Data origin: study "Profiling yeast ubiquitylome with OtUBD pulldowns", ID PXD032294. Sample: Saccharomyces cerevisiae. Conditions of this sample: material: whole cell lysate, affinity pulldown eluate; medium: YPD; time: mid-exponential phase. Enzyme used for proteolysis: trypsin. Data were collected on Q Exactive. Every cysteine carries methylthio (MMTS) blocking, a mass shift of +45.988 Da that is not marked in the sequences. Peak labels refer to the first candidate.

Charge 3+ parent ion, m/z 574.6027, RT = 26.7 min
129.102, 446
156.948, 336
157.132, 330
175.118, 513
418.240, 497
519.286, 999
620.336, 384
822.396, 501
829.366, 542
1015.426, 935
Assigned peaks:
m/z 175.118: y(1)+
m/z 418.240: y(3)+
m/z 519.286: y(4)+
m/z 620.336: y(5)+
m/z 822.396: y(7)+
m/z 829.366: b(7)+
m/z 1015.426: b(9)+
m/z 157.132: a(2)+
ID: ALERDEDADSTTKDR
Est. probability: 99%
Modified residues: none
Calculated mass: 1720.7864 Da
Error: -0.1 ppm
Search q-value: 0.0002
Protein match: Heat shock protein 104 (HSP104, P31539)
Species: Saccharomyces cerevisiae
Observed mass: 1720.786 Da